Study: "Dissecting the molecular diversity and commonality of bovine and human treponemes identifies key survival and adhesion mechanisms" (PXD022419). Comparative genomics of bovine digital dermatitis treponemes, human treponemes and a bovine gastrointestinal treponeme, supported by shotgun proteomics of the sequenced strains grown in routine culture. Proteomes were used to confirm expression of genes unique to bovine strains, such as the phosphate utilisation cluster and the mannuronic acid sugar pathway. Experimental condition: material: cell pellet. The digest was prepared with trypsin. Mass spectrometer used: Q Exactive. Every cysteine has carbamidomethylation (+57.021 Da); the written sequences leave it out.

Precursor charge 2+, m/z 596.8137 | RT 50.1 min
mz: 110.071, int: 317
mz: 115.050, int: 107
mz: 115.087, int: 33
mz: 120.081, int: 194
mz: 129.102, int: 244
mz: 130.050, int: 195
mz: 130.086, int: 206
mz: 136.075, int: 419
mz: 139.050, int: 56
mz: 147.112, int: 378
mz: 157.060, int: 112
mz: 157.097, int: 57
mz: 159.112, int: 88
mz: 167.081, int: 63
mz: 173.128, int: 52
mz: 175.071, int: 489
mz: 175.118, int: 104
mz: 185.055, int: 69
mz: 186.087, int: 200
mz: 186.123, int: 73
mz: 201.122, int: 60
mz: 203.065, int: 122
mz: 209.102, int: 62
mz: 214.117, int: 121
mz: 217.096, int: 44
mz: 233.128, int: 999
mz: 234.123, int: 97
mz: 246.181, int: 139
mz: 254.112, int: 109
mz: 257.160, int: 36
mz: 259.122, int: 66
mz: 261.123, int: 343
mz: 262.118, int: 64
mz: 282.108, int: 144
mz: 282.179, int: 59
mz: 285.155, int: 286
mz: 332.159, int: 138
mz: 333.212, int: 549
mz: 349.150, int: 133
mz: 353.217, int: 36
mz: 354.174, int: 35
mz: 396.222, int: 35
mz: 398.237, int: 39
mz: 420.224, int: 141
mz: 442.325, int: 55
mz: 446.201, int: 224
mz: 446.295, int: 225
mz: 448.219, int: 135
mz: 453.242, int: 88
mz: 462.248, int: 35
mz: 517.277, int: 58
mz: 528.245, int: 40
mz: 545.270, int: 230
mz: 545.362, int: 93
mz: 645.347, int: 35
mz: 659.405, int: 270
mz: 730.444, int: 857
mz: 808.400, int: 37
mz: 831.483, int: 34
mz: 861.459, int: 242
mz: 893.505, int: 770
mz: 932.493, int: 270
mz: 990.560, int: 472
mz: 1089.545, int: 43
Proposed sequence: DSPYANVISVK
Posterior probability: 0.99
Modified residues: none
Protein match: Lipoprotein (HMPREF9195_02372, A0AA87NN64)
Stretches of unproven order: D1-S2
Ions assigned:
mz: 110.071, int: 317 = ?
mz: 115.050, int: 107 = ?
mz: 115.087, int: 33 = ?
mz: 120.081, int: 194 = ?
mz: 129.102, int: 244 = y1-H2O+
mz: 130.050, int: 195 = ?
mz: 130.086, int: 206 = y1-NH3+
mz: 136.075, int: 419 = imm Y
mz: 139.050, int: 56 = ?
mz: 147.112, int: 378 = y1+
mz: 157.060, int: 112 = ?
mz: 157.097, int: 57 = ?
mz: 159.112, int: 88 = ?
mz: 167.081, int: 63 = ?
mz: 173.128, int: 52 = IS-CO internal
mz: 175.071, int: 489 = a2+
mz: 175.118, int: 104 = ?
mz: 185.055, int: 69 = b2-H2O+
mz: 186.087, int: 200 = AN internal
mz: 186.123, int: 73 = NV-CO internal
mz: 201.122, int: 60 = IS internal
mz: 203.065, int: 122 = b2+
mz: 209.102, int: 62 = ?
mz: 214.117, int: 121 = NV internal
mz: 217.096, int: 44 = ?
mz: 233.128, int: 999 = PY-CO internal
mz: 234.123, int: 97 = ?
mz: 246.181, int: 139 = y2+
mz: 254.112, int: 109 = ?
mz: 257.160, int: 36 = ?
mz: 259.122, int: 66 = ?
mz: 261.123, int: 343 = PY internal
mz: 262.118, int: 64 = ?
mz: 282.108, int: 144 = b3-H2O+
mz: 282.179, int: 59 = ?
mz: 285.155, int: 286 = ANV internal
mz: 332.159, int: 138 = PYA internal
mz: 333.212, int: 549 = y3+
mz: 349.150, int: 133 = YAN internal
mz: 353.217, int: 36 = ?
mz: 354.174, int: 35 = ?
mz: 396.222, int: 35 = ?
mz: 398.237, int: 39 = ANVI internal
mz: 420.224, int: 141 = ?
mz: 442.325, int: 55 = ?
mz: 446.201, int: 224 = PYAN internal
mz: 446.295, int: 225 = y4+
mz: 448.219, int: 135 = YANV internal
mz: 453.242, int: 88 = ?
mz: 462.248, int: 35 = ?
mz: 517.277, int: 58 = ?
mz: 528.245, int: 40 = ?
mz: 545.270, int: 230 = PYANV internal
mz: 545.362, int: 93 = y5+
mz: 645.347, int: 35 = ?
mz: 659.405, int: 270 = y6+
mz: 730.444, int: 857 = y7+
mz: 808.400, int: 37 = ?
mz: 831.483, int: 34 = ?
mz: 861.459, int: 242 = ?
mz: 893.505, int: 770 = y8+
mz: 932.493, int: 270 = ?
mz: 990.560, int: 472 = y9+
mz: 1089.545, int: 43 = ?